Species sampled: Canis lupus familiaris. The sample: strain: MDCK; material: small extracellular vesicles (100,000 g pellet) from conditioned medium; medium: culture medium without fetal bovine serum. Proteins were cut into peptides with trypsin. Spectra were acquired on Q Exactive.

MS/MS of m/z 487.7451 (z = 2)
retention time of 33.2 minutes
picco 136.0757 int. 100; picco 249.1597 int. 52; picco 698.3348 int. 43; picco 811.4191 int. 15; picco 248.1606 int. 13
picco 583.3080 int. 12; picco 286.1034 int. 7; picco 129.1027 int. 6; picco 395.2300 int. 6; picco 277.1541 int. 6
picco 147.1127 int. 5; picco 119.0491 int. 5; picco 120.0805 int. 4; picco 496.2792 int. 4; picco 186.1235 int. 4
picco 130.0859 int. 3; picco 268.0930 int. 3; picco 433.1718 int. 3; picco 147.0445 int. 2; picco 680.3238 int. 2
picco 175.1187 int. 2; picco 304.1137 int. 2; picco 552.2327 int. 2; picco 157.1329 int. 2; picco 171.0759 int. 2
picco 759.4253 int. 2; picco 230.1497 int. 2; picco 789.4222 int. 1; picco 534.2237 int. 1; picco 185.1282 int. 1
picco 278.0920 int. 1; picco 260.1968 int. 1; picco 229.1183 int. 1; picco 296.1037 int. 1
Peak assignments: 147.1127 [y1], 248.1606 [y2], 395.2300 [y3], 496.2792 [y4], 583.3080 [y5], 698.3348 [y6], 811.4191 [y7], 277.1541 [b2], 129.1027 [y1-H2O], 130.0859 [y1-NH3], 230.1497 [y2-H2O], 680.3238 [y6-H2O], 249.1597 [a2], 229.1183 [int(LD)], 286.1034 [int(DST-H2O)], 304.1137 [int(DST)], 120.0805 [immonium F], 136.0757 [immonium Y]
Leading candidate: YLDSTFTK
Certainty: 0.99
Next best: none found
Elemental formula: C45H67N9O15
Calculated monoisotopic mass: 973.4757 Da
Backbone bonds with an ion: 7 of 7
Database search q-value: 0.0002
Precursor neutral mass: 973.476 Da